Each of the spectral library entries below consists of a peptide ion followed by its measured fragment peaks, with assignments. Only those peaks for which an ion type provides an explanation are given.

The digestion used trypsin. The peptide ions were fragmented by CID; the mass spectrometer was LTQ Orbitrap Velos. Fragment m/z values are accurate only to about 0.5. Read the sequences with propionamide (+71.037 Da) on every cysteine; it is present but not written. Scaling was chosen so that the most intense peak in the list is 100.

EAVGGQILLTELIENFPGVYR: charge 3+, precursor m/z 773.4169
[338.18, 11] = y2
[591.36, 78] = y5
[655.35, 13] = b7
[719.34, 17] = y12++
[738.41, 44] = y6
[739.33, 19] = y6 13C
[832.65, 11] = y14++
[852.43, 26] = y7
[853.35, 12] = y7 13C
[864.48, 100] = b16++
[881.55, 21] = b9
[941.68, 13] = b18++
[981.43, 47] = y8
[991.24, 31] = b19++
[1072.51, 31] = b20++
[1111.55, 12] = b11
[1224.75, 13] = b12
How sure: 99%

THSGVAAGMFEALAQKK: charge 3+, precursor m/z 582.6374
[239.09, 12] = b2
[474.29, 6] = y4
[549.15, 21] = y16+++
[571.24, 18] = b12-H2O++
[658.45, 9] = y6
[659.45, 4] = y6 13C
[711.07, 42] = y14++
[745.66, 10] = y15-H2O++
[754.66, 100] = y15++
[787.53, 6] = y7
[788.67, 3] = y7 13C
[812.45, 3] = b9
[934.50, 4] = y8
How sure: 99%